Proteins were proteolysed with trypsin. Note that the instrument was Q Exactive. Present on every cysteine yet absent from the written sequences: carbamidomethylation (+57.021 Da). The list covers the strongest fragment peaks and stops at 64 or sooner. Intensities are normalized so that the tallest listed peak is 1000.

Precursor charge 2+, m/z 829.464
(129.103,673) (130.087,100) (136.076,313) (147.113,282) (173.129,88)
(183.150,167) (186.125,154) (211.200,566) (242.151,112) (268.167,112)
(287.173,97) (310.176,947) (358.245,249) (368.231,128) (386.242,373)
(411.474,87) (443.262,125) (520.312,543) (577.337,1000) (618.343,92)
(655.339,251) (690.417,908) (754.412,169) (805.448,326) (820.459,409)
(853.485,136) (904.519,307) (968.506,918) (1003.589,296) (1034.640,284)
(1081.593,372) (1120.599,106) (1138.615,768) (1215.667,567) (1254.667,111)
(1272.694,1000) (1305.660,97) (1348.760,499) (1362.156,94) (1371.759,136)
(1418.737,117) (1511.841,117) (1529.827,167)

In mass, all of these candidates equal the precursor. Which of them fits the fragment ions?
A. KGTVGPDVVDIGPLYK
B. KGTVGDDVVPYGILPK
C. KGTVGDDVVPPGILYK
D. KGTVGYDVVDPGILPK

Answer: A (KGTVGPDVVDIGPLYK).

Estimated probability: 0.99
Ion assignments: 577.34 y5 | 1272.69 y12 | 310.18 y2 | 968.51 b10 | 690.42 y6 | 1138.62 b12 | 129.10 y1-18 | 1215.67 y11 | 520.31 y4 | 1348.76 b14 | 820.46 prec-18^2 | 386.24 b4 | 1081.59 b11 | 805.45 y7 | 136.08 imm Y | 904.52 y8 | 1003.59 y9 | 147.11 y1 | 655.34 b7 | 358.25 a4 | 754.41 b8 | 1529.83 y15 | 186.13 b2 | 853.49 b9 | 1371.76 y13 | 368.23 b4-18 | 443.26 b5 | 268.17 internal IGP | 1254.67 y12-18 | 1120.60 b12-18 | 130.09 y1-17 | 287.17 b3 | 618.34 b13^2